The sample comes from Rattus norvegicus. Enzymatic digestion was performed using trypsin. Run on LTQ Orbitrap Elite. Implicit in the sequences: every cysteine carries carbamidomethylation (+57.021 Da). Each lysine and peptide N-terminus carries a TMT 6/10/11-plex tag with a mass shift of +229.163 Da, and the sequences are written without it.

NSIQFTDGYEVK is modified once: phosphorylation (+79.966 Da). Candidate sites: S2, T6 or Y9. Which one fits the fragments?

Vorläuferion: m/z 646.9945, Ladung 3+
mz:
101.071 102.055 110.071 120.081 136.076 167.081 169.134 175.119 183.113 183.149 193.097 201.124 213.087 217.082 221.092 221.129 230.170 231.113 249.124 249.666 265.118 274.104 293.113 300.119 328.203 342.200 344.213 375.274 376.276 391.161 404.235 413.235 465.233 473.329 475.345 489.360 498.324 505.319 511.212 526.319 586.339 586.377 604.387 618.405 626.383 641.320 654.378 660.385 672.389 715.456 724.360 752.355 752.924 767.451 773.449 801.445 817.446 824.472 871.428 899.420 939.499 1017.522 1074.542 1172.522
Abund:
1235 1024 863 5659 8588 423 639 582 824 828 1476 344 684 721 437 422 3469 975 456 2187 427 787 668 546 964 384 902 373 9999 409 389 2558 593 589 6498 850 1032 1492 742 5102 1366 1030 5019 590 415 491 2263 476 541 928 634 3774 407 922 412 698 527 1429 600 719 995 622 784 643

The modification is on S2: NS(ph)IQFTDGYEVK. b2 at 511.212, b4 at 752.355 and b5 at 899.420: consistent with S2, not with T6. The fragment evidence, b4 at 752.355, y5 at 824.472 and y6 at 939.499, agrees with S2 but not with Y9.

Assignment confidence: confident, 99%
Assignments: 101.071 -> imm Q, 102.055 -> imm E, 120.081 -> imm F, 136.076 -> imm Y, 193.097 -> internal-GY-CO, 217.082 -> internal-TD, 221.092 -> internal-GY, 221.129 -> internal-FT-CO, 230.170 -> whole tag, 231.113 -> internal-FT-H2O, 249.124 -> internal-FT, 265.118 -> internal-YE-CO, 274.104 -> internal-TDG, 293.113 -> internal-YE, 344.213 -> b1, 376.276 -> y1, 413.235 -> b2-H3PO4, 475.345 -> y2, 511.212 -> b2, 526.319 -> b3-H3PO4, 586.377 -> y3-H2O, 604.387 -> y3, 641.320 -> p-NH3(3+), 654.378 -> b4-H3PO4, 724.360 -> a4, 752.355 -> b4, 767.451 -> y4, 801.445 -> b5-H3PO4, 824.472 -> y5, 871.428 -> a5, 899.420 -> b5, 939.499 -> y6, 1017.522 -> b7-H3PO4, 1074.542 -> b8-H3PO4, 1172.522 -> b8